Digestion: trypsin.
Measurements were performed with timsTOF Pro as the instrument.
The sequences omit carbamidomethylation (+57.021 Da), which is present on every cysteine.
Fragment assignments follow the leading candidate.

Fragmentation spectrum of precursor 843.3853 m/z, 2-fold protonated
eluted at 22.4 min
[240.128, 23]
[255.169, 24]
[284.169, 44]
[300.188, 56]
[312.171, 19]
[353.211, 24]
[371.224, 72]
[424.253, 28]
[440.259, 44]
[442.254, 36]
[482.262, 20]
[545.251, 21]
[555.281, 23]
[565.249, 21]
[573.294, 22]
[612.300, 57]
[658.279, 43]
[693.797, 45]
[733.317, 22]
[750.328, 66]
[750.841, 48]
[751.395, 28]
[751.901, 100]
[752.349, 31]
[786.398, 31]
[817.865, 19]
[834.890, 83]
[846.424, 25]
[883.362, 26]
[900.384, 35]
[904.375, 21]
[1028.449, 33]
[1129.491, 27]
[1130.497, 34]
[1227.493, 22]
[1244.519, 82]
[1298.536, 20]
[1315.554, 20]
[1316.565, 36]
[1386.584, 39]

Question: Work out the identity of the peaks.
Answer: y2 +HK (284.169) | y4 +GV (440.259) | y5 +D (555.281) | y6 +G (612.300) | y8 +QC (900.384) | y9 +Q (1028.449) | y10 +T (1129.491) | y10++ (565.249) | y11 +D (1244.519) | y12 +A (1315.554) | y12++ (658.279) | y13 +A (1386.584) | y13++ (693.797) | b3 +SVL (300.188) | b4 +A (371.224) | b5 +A (442.254) | b8 +DTQ (786.398) | y8-NH3 (883.362) | y11-NH3 (1227.493) | y12-NH3 (1298.536) | b4-H2O (353.211) | b5-H2O (424.253) | y10 isotope (1130.497)

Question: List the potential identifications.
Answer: {"SVLAADTQQCGDGVHK": "near certain"}